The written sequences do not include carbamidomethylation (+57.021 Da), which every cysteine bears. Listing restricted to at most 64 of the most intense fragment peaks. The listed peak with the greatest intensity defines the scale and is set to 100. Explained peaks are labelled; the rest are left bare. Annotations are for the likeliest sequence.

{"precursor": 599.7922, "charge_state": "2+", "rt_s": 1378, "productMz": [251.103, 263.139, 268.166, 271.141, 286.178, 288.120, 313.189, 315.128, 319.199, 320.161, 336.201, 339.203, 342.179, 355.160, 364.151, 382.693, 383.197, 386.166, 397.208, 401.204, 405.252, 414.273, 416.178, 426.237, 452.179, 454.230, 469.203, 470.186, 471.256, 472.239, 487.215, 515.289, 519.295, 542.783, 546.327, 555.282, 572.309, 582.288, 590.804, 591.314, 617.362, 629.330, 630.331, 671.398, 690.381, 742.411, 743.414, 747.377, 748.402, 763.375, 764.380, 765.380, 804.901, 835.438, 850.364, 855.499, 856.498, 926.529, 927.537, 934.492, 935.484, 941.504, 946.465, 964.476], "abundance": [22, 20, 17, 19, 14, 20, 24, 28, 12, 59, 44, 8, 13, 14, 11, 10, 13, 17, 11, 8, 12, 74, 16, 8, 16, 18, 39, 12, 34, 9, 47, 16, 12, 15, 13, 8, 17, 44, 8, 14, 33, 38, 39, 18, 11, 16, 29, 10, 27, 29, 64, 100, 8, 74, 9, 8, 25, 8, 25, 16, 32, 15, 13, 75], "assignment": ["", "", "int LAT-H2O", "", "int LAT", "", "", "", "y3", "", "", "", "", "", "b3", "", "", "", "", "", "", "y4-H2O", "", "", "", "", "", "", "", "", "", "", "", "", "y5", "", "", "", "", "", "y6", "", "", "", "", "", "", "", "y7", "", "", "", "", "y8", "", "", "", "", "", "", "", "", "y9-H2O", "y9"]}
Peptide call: SFESMANLATK
Conf.: 0.99
Alternative assignments: none
PTMs: none | Calculated mass: 1197.5700 Da | Precursor error: -0.1 ppm | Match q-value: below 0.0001 | Residues the ladder does not order: S1-F2, N7-L8, A9-K11

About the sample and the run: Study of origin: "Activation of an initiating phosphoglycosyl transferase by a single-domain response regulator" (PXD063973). The sample derives from Myxococcus xanthus DK 1622. Conditions of this sample: strain: DK1622 background; material: cells. Digestion was done with trypsin. The instrument in this experiment was Orbitrap Exploris 480; ions were fragmented by HCD.